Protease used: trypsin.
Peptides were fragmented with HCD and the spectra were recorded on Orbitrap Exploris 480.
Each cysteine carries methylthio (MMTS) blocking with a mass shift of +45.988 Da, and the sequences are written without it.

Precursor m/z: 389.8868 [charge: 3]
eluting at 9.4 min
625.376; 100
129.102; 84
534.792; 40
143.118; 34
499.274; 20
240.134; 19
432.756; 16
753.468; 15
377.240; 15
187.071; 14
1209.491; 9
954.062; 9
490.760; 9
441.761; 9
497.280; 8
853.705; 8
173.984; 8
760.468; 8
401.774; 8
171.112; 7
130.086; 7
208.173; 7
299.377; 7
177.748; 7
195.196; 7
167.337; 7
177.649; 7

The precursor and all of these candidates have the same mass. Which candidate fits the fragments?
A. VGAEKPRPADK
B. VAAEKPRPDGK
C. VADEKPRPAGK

Selected: C, VADEKPRPAGK. A count of matched b and y ions gives 1 for A, 3 for B and 7 for C.

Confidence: near certain
Annotated peaks: 625.38 -> y6; 753.47 -> y7; 377.24 -> y7++; 441.76 -> y8++; 499.27 -> y9++; 534.79 -> y10++; 171.11 -> b2; 129.10 -> y1-H2O; 130.09 -> y1-NH3; 432.76 -> y8-H2O++; 490.76 -> y9-NH3++; 143.12 -> a2; 187.07 -> int. AD